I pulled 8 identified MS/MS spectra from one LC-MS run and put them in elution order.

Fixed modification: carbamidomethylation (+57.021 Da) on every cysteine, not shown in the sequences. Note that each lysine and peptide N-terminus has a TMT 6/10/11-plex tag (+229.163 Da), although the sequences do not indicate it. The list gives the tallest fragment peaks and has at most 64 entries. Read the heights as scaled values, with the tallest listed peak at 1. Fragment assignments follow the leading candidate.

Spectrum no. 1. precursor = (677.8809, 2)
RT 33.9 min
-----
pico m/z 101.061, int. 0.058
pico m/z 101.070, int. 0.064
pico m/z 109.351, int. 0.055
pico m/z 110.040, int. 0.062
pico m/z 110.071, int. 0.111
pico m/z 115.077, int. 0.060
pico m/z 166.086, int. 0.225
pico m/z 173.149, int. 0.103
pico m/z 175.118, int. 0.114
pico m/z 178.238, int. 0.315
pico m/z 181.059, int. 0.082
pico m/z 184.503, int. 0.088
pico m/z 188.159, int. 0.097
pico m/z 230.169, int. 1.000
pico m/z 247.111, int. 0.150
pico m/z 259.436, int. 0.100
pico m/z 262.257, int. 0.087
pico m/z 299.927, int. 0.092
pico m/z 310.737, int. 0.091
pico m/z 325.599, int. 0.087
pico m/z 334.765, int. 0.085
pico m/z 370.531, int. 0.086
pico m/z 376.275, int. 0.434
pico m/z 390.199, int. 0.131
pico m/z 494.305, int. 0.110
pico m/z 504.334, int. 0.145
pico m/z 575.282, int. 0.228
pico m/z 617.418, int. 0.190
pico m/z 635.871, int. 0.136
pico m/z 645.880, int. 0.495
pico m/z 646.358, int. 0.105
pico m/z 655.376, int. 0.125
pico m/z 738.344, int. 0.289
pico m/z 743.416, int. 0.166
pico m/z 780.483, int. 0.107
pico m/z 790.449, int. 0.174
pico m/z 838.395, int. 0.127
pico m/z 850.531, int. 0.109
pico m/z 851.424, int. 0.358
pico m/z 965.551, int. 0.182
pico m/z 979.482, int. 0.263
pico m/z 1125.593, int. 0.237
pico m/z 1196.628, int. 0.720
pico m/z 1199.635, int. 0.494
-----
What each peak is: 101.070 -> immonium Q; 230.169 -> intact tag; 376.275 -> y1; 390.199 -> b1; 504.334 -> y2; 575.282 -> b3; 617.418 -> y3; 738.344 -> b4; 780.483 -> y4; 851.424 -> b5; 965.551 -> y6; 979.482 -> b6
Possible identities:
1) CGQYLQK (0.99)
Mass error: -0.6 ppm | Explained intensity: 40% | Organism: Felis catus | Neutral mass: 1353.747 Da

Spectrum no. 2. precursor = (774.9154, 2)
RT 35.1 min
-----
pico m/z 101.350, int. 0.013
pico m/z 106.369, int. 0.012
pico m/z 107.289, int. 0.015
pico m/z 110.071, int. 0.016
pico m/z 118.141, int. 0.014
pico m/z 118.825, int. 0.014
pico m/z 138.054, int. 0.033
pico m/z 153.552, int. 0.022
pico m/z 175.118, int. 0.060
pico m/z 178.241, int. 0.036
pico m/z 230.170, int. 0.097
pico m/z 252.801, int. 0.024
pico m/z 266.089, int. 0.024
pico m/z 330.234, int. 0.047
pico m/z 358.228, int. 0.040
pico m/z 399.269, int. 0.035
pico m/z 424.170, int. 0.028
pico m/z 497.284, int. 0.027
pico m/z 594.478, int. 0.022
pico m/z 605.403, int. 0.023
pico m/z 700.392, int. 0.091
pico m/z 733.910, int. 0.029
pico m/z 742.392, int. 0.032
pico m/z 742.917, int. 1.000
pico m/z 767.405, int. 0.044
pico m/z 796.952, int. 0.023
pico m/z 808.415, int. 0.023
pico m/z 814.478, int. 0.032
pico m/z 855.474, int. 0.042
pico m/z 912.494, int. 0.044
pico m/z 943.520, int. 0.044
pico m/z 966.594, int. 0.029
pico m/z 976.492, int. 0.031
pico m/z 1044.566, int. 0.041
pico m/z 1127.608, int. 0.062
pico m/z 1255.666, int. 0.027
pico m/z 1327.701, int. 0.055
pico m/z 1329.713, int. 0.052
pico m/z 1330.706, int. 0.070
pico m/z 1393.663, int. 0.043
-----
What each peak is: 175.118 -> y1; 230.170 -> intact tag; 330.234 -> a1; 358.228 -> b1; 742.392 -> b5-CH4SO; 742.917 -> precursor-CH4SO^2+; 814.478 -> y8; 855.474 -> b6-CH4SO; 912.494 -> b7-CH4SO; 943.520 -> y9; 976.492 -> b7; 1044.566 -> y10; 1127.608 -> y11-CH4SO
Possible identities:
1) QM(+15.99)TEALGPSTIR (0.90)
Mass error: -1.2 ppm | Explained intensity: 65% | Neutral mass: 1547.816 Da

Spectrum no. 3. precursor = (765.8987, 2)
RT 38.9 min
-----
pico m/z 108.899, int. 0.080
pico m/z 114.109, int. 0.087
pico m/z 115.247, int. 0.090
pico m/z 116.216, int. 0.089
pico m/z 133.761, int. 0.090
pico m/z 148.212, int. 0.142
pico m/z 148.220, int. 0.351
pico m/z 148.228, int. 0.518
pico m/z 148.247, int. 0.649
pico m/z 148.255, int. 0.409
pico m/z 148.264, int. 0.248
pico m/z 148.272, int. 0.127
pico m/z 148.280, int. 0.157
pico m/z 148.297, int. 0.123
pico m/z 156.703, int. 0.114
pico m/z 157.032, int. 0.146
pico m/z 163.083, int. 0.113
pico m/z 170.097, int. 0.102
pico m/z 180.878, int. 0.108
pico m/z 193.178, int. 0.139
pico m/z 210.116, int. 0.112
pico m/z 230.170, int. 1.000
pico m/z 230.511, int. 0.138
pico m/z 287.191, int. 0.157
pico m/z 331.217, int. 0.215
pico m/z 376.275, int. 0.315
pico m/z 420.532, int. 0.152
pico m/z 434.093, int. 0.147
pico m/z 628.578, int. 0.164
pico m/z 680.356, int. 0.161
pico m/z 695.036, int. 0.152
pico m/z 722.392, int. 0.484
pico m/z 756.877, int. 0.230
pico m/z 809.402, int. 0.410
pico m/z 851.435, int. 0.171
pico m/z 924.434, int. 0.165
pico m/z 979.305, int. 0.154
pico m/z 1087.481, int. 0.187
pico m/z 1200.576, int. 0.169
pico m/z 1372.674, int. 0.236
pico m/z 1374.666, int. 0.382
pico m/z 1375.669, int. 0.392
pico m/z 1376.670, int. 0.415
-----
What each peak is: 230.170 -> intact tag; 331.217 -> b1; 376.275 -> y1; 680.356 -> y4; 722.392 -> b4; 809.402 -> y5; 851.435 -> b5; 924.434 -> y6; 1087.481 -> y7; 1200.576 -> y8
Possible identities:
1) TLYDEGCSK (0.99)
Mass error: +1.8 ppm | Explained intensity: 33% | Organism: Felis catus | Neutral mass: 1529.783 Da

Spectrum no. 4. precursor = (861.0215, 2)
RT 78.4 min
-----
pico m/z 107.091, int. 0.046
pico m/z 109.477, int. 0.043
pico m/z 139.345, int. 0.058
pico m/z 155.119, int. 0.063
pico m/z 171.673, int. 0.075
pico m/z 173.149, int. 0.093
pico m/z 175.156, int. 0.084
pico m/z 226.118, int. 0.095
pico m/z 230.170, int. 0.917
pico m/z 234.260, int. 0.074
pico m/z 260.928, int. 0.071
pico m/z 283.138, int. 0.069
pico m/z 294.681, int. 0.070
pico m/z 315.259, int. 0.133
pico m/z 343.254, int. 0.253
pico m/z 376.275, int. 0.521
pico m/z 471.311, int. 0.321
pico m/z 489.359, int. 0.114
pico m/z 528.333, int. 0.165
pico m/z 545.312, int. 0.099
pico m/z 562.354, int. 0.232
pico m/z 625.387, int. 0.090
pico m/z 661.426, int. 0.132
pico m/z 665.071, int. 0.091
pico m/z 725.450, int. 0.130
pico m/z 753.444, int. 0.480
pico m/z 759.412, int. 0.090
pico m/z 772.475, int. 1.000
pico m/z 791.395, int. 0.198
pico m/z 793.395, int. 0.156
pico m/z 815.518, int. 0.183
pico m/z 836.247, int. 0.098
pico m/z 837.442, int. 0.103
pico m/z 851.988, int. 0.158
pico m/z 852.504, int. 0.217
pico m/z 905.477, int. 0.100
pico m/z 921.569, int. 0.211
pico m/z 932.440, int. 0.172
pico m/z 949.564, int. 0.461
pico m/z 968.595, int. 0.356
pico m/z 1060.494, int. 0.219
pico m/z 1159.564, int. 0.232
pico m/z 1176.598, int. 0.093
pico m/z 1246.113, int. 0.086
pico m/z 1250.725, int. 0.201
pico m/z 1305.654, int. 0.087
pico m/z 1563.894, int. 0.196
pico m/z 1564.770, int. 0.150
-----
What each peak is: 226.118 -> internal PQ; 230.170 -> intact tag; 283.138 -> internal QGP; 315.259 -> a1; 343.254 -> b1; 376.275 -> y1; 471.311 -> b2; 489.359 -> y2; 528.333 -> b3; 625.387 -> b4; 725.450 -> a5; 753.444 -> b5; 772.475 -> y5; 852.504 -> precursor-NH3^2+; 921.569 -> a7; 949.564 -> b7; 968.595 -> y7; 1250.725 -> y10
Possible identities:
1) IQGPQPVPGEIK (0.99)
Mass error: -0.3 ppm | Explained intensity: 62% | Organism: Felis catus | Neutral mass: 1720.028 Da
Probable second peptide in the scan: SVEEEEQVWK, charge 2, m/z 860.96; its peaks: 545.312 -> b3; 562.354 -> y2; 661.426 -> y3; 932.440 -> b6; 1060.494 -> b7; 1159.564 -> b8; 1176.598 -> y7; 1305.654 -> y8

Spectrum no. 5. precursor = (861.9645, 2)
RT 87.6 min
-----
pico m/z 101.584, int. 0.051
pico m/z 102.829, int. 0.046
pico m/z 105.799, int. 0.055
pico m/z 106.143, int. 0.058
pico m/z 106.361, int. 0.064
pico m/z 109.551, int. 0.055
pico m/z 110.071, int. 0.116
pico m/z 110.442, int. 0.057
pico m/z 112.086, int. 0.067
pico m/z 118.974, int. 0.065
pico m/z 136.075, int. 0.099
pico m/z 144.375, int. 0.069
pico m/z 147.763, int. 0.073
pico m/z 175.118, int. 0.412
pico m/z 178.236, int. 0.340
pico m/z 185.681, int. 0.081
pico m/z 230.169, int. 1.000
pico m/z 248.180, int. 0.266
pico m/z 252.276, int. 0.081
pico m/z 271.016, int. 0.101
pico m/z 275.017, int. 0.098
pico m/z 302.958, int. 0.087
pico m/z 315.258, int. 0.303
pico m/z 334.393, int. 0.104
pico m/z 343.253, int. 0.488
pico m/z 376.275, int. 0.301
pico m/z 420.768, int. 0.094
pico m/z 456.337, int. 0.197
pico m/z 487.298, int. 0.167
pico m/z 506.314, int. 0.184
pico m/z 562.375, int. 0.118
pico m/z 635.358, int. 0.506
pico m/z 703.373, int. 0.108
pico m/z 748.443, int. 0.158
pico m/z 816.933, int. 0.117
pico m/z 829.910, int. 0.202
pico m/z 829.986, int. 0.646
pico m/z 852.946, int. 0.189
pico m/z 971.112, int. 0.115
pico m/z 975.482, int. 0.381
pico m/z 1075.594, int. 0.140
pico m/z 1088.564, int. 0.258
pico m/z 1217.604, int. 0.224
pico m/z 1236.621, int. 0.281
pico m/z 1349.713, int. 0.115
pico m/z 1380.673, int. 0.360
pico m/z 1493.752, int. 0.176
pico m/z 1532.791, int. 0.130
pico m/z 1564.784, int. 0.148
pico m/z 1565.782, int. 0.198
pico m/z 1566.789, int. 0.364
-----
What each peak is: 112.086 -> immonium R-NH3; 136.075 -> immonium Y; 175.118 -> y1; 230.169 -> intact tag; 315.258 -> a1; 343.253 -> b1; 487.298 -> y4; 506.314 -> b2; 635.358 -> b3; 703.373 -> y6; 748.443 -> b4; 852.946 -> precursor-H2O^2+; 975.482 -> y10; 1088.564 -> y11; 1217.604 -> y12; 1236.621 -> b10; 1349.713 -> b11; 1380.673 -> y13
Possible identities:
1) LYEIGGGTSEIAQR (0.99)
Mass error: -0.4 ppm | Explained intensity: 52% | Organism: Felis catus | Neutral mass: 1721.914 Da

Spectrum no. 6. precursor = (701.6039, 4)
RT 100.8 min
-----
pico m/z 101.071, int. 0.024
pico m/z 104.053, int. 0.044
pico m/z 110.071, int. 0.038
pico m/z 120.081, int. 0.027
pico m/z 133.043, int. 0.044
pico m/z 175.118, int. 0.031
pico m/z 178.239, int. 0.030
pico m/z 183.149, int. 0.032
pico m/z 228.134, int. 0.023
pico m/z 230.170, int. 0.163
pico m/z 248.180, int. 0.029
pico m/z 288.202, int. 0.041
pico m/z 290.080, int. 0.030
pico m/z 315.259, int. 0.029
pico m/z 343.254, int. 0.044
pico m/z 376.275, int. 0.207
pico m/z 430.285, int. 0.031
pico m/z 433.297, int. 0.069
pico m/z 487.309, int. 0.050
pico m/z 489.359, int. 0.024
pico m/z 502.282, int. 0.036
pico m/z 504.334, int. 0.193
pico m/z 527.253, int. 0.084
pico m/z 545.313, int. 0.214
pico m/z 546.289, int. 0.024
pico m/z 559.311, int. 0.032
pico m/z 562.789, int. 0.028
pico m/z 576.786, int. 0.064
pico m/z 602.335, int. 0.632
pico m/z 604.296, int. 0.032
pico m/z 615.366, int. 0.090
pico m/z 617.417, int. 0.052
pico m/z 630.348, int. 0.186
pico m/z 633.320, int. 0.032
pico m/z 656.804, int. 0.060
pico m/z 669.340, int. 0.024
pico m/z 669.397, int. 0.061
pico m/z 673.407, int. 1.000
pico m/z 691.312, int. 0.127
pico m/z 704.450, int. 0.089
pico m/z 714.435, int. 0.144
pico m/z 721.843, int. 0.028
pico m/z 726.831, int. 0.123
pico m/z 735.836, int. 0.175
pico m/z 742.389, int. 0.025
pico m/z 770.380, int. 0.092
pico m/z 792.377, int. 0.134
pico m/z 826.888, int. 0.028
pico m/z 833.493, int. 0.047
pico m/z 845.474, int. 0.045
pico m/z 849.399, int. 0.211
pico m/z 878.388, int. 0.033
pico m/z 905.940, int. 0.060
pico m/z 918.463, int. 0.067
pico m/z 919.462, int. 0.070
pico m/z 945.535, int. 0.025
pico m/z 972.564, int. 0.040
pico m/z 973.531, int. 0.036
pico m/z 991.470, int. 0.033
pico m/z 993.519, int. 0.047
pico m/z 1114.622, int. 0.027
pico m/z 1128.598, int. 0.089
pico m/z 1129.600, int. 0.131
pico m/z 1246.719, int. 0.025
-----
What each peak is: 101.071 -> immonium Q; 104.053 -> immonium M; 110.071 -> immonium H; 133.043 -> immonium C(cam); 228.134 -> internal LN; 230.170 -> intact tag; 290.080 -> internal CE; 376.275 -> y1; 487.309 -> y2-NH3; 504.334 -> y2; 527.253 -> b8^2+; 546.289 -> b3; 576.786 -> b9^2+; 617.417 -> y3; 633.320 -> b4; 656.804 -> b10^2+; 691.312 -> b11-H2O^2+; 704.450 -> y4; 726.831 -> b12-H2O^2+; 735.836 -> b12^2+; 742.389 -> a5; 770.380 -> b5; 792.377 -> b13^2+; 833.493 -> y5; 849.399 -> b14^2+; 905.940 -> b15^2+; 993.519 -> y6
Possible identities:
1) GQMSHPGEVCSALNLCESLQK (0.99)
Mass error: -0.1 ppm | Explained intensity: 39% | Organism: Felis catus | Neutral mass: 2802.386 Da

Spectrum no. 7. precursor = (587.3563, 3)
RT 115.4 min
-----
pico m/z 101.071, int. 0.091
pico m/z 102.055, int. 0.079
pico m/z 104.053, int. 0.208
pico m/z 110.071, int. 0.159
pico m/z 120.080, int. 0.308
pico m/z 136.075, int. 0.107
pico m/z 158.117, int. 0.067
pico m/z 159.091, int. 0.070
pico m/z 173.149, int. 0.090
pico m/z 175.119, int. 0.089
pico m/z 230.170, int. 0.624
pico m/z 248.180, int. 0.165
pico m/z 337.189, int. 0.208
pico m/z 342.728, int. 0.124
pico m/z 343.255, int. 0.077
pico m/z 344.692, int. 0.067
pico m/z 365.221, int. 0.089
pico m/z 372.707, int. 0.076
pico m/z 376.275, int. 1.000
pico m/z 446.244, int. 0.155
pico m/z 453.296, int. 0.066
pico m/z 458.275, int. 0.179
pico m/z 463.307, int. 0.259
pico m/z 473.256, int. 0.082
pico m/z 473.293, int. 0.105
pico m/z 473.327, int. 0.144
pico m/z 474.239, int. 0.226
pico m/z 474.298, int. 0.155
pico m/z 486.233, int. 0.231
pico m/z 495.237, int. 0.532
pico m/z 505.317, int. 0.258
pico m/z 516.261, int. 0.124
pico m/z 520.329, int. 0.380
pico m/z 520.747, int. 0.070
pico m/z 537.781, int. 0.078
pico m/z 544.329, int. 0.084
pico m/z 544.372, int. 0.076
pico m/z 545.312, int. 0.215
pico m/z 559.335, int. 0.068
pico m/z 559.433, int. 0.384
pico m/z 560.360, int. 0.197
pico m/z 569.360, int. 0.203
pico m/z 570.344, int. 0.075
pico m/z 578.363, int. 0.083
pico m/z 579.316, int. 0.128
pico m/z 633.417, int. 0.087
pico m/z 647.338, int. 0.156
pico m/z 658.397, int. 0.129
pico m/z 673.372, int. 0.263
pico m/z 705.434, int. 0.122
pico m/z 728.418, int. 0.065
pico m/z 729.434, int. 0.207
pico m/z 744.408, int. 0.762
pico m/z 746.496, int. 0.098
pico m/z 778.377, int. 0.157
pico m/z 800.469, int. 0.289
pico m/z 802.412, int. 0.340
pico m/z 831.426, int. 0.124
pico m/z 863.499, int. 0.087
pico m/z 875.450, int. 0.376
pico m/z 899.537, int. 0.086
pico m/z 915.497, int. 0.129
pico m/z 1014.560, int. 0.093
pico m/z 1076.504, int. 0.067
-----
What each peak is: 101.071 -> immonium Q; 102.055 -> immonium E; 230.170 -> intact tag; 376.275 -> y1; 463.307 -> y2; 520.329 -> y3; 545.312 -> b3; 633.417 -> y4; 746.496 -> y5; 802.412 -> b5; 915.497 -> b6; 1014.560 -> b7
Possible identities:
1) VESEQIVLIGSK (0.95)
Mass error: -1.5 ppm | Explained intensity: 29% | Organism: Felis catus | Neutral mass: 1759.047 Da
Probable second peptide in the scan: VLSEAAVSASLEK, charge 3, m/z 588.02; its peaks: 505.317 -> y2; 658.397 -> b4; 705.434 -> y4; 729.434 -> b5; 800.469 -> b6; 863.499 -> y6; 899.537 -> b7

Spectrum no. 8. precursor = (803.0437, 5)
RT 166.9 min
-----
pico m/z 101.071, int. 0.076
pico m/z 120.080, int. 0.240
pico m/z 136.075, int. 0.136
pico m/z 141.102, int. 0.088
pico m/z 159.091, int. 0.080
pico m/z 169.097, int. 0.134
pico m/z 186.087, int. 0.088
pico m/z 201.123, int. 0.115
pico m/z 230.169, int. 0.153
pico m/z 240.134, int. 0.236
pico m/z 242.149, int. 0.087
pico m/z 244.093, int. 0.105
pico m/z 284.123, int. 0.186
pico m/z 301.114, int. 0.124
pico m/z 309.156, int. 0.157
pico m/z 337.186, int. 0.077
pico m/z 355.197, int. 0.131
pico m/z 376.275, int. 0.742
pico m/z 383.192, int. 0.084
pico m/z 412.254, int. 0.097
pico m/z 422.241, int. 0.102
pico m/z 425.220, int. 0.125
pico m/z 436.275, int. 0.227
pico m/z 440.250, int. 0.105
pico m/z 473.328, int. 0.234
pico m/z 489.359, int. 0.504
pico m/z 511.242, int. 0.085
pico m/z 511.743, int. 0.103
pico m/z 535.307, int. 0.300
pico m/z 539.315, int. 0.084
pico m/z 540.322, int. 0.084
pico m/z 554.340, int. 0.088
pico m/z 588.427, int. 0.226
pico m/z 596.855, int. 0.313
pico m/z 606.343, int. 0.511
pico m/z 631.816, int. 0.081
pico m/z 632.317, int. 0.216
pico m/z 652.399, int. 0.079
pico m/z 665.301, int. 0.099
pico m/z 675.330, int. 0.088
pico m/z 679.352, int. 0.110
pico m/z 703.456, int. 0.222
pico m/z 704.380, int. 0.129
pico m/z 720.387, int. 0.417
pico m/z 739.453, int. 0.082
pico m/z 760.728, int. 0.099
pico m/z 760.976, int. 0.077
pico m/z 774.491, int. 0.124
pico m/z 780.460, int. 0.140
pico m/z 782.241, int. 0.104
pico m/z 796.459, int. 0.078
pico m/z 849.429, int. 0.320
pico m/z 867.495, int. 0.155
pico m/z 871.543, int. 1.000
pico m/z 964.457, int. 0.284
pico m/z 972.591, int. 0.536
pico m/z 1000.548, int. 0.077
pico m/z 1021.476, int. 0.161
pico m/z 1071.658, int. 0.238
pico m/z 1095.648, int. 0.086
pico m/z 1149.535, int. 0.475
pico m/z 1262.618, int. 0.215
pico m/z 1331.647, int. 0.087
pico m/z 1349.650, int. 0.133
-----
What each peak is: 101.071 -> immonium Q; 120.080 -> immonium F; 141.102 -> internal PA-CO; 169.097 -> internal PA; 186.087 -> internal AN; 201.123 -> internal IS; 230.169 -> intact tag; 240.134 -> internal PAA; 242.149 -> internal QI; 244.093 -> internal NE; 284.123 -> internal PAD; 301.114 -> internal DGQ; 355.197 -> internal ISPG; 376.275 -> y1; 383.192 -> internal PADV; 436.275 -> y6^2+; 440.250 -> internal PAASL; 489.359 -> y2; 535.307 -> b3; 539.315 -> internal PAASLV; 588.427 -> y3; 606.343 -> b4; 703.456 -> y4; 720.387 -> b5; 774.491 -> y5; 849.429 -> b6; 871.543 -> y6; 964.457 -> b7; 972.591 -> y7; 1021.476 -> b8; 1071.658 -> y8; 1149.535 -> b9; 1262.618 -> b10; 1331.647 -> b11-H2O; 1349.650 -> b11
Possible identities:
1) ASFANEDGQISPGSLLLAGAIAGMPAASLVTPADVIK (0.90)
Mass error: +0.4 ppm | Explained intensity: 72% | Organism: Felis catus | Neutral mass: 4010.182 Da

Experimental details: Species: Felis catus. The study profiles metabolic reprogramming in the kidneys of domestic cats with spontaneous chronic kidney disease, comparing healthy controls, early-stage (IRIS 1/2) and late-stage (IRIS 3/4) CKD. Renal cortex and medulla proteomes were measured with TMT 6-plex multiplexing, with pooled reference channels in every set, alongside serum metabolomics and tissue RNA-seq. Experimental condition: material: kidney cortex. The sample was digested using trypsin. Source instrument: Orbitrap Fusion Lumos.